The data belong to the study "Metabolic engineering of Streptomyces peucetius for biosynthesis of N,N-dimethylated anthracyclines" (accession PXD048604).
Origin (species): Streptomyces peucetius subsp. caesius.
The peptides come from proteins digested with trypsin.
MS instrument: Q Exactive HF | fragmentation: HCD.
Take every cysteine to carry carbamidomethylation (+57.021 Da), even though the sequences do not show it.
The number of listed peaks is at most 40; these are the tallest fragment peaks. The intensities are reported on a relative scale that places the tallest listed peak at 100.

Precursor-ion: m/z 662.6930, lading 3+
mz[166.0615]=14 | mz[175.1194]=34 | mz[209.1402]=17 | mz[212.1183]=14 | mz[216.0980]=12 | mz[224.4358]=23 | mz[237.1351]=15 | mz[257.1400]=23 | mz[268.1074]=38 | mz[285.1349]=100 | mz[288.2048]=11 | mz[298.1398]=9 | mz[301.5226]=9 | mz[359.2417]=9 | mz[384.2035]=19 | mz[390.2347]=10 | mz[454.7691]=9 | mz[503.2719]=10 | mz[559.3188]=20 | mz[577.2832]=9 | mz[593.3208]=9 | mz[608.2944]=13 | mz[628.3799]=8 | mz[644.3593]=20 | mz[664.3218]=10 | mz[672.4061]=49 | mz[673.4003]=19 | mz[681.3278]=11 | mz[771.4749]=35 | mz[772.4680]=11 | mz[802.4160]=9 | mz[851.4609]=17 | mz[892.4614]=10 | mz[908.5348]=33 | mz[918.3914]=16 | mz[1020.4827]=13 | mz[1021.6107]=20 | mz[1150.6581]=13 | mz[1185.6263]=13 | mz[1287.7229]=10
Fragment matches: 285.1349 is b2, 672.4061 is y6, 771.4749 is y7, 175.1194 is y1, 908.5348 is y8, 257.1400 is a2, 559.3188 is y5, 1021.6107 is y9, 644.3593 is y11++, 384.2035 is b3, 851.4609 is y15++, 209.1402 is HV-CO internal, 237.1351 is HV internal, 1150.6581 is y10, 608.2944 is b10++, 681.3278 is b6-H2O, 1287.7229 is y11, 359.2417 is y3, 454.7691 is y8++
Proposed peptide: FHVESVHELHVLAELAR, 99%
Elemental formula: C90H140N26O25 | Monoisotopic mass: 1985.0483 Da | Precursor mass error: +4.5 ppm | Matched intensity: 63% | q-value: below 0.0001 | Stretches of unproven order: F1-H2, E4-V6, A13-E14, L15-A16